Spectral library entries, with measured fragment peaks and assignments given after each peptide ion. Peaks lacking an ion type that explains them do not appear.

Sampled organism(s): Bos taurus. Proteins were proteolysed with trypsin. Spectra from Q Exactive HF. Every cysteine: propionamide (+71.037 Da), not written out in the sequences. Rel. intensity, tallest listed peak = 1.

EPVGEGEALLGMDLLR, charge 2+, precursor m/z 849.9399
	129.102 0.156 int(VG-CO)
	157.097 0.139 int(VG)
	169.134 0.118 int(PV-CO)
	175.119 0.287 y1
	187.071 0.351 int(GE)
	197.128 0.116 int(PV)
	199.108 0.173 a2
	209.092 0.160 b2-H2O
	227.102 0.124 b2
	244.092 0.191 int(GEG)
	286.140 0.375 int(VGE)
	288.202 0.115 y2
	308.161 0.181 b3-H2O
	365.182 0.406 b4-H2O
	401.287 0.231 y3
	494.224 0.488 b5-H2O
	516.311 0.121 y4
	551.246 0.183 b6-H2O
	647.352 0.113 y5
	704.375 1.000 y6
	751.323 0.204 b8-H2O
	817.460 0.787 y7
	882.425 0.157 b9
	930.542 0.494 y8
	995.496 0.115 b10
	1001.579 0.618 y9
	1130.620 0.242 y10
	1187.643 0.996 y11
	1316.690 0.103 y12
	1373.711 0.539 y13
	1472.771 0.143 y14
Estimated confidence: 99%

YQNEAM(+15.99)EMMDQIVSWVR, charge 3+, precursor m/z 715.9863
	159.092 0.078 W immonium
	175.119 0.227 y1
	244.094 0.208 int(NE)
	247.075 0.061 int(MD)
	274.187 0.111 y2
	277.086 0.074 int(M(+15.99)E)
	292.128 0.087 b2
	348.123 0.057 int(EAM(+15.99))
	375.133 0.058 int(MDQ)
	460.267 0.112 y3
	535.216 0.079 b4
	547.301 0.537 y4
	606.246 0.080 b5
	646.367 1.000 y5
	753.284 0.086 b6
	759.453 0.331 y6
	865.307 0.097 b7-NH3
	870.484 0.121 y7-NH3
	882.324 0.246 b7
	887.514 0.212 y7
	985.503 0.054 y8-NH3
	1002.537 0.294 y8
	1013.369 0.103 b8
	1133.575 0.176 y9
Estimated confidence: 99%

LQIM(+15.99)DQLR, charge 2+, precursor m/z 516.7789
	84.045 0.040 Q-NH3 immonium
	86.097 1.000 L/I immonium
	101.071 0.038 Q immonium
	175.119 0.126 y1
	214.155 0.035 a2
	225.123 0.105 b2-NH3
	242.149 0.366 b2
	288.204 0.034 y2
	355.233 0.033 b3
	396.208 0.053 y6++
	416.259 0.085 y3
	451.228 0.104 y7-H2O++
	508.267 0.140 parent-NH3++
	531.289 0.102 y4
	614.324 0.098 y5-CH4SO
	678.327 0.142 y5
	727.407 0.295 y6-CH4SO
	791.408 0.262 y6
Estimated confidence: 99%